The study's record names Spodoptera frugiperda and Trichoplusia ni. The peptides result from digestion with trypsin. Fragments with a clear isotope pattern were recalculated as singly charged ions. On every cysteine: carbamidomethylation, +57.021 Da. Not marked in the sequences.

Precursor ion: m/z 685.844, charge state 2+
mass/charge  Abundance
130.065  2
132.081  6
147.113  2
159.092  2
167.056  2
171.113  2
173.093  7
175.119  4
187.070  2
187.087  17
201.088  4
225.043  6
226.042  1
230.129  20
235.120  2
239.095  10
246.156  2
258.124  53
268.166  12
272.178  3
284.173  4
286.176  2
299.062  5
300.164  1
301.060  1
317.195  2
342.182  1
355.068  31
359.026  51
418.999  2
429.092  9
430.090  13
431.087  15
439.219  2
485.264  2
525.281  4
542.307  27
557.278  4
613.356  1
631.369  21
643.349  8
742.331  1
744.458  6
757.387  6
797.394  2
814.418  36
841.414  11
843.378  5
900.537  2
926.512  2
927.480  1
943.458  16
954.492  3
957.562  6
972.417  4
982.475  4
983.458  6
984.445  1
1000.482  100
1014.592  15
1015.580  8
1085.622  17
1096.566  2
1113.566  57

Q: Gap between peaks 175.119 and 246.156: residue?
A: Delta = 71.037; match: alanine (A) (residue mass 71.037).

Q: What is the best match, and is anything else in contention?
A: {"AWLGEGNTPQAAR": 0.99}

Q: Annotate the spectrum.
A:
| m/z | ion |
|---|---|
| 159.092 | immonium W |
| 171.113 | int. LG |
| 175.119 | y1 |
| 187.070 | int. GE |
| 230.129 | a2 |
| 246.156 | y2 |
| 258.124 | b2 |
| 300.164 | y3-17 |
| 317.195 | y3 |
| 525.281 | y5-17 |
| 542.307 | y5 |
| 557.278 | b5 |
| 643.349 | y6 |
| 797.394 | y8-17 |
| 814.418 | y8 |
| 943.458 | y9 |
| 982.475 | y10-18 |
| 983.458 | y10-17 |
| 1000.482 | y10 |
| 1113.566 | y11 |